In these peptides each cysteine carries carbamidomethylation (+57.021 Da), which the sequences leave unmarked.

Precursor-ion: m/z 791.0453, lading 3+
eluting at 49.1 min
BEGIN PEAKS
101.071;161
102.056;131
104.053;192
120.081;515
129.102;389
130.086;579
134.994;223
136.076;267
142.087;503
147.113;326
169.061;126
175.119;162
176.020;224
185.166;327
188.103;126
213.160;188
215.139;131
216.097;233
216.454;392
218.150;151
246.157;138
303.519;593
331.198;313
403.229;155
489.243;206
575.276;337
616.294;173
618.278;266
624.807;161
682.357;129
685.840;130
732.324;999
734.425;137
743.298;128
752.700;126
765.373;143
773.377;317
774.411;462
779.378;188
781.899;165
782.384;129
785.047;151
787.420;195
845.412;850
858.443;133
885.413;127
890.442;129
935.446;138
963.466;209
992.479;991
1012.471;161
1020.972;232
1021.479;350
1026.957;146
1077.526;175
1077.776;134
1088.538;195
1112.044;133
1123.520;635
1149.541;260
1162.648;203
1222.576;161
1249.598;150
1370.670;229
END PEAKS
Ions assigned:
101.07: immonium Q
102.06: immonium E
104.05: immonium M
120.08: immonium F
169.06: b2-NH3
175.12: y1
188.10: y3^2+
246.16: y2
489.24: y4
575.28: b10^2+
616.29: b11-NH3^2+
618.28: y5
624.81: b11^2+
732.32: y6
785.05: p-H2O^3+
845.41: y7
963.47: b8
992.48: y8
1020.97: y17-NH3^2+
1021.48: y17-NH3^2+ M+1
1123.52: y9
1149.54: b10
1222.58: y10
Putative IDs:
  ANKVQM[Oxidation]FQGEVMFINENEAR (near certain, 99%)
Monoisotopic mass: 2370.1097 Da | Error: +1.9 ppm | Bond coverage: 11 of 19 | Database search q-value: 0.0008 | Observed mass: 2370.114 Da

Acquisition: The biological source of the sample is Cohnella sp. Conditions of this sample: strain: 56 VKM B-36720; genome: JAZDQE000000000; material: culture supernatant (secretome); extract: in-gel tryptic digest. Digestion protease: trypsin. Fragmentation was carried out by HCD, with Q Exactive HF as the instrument.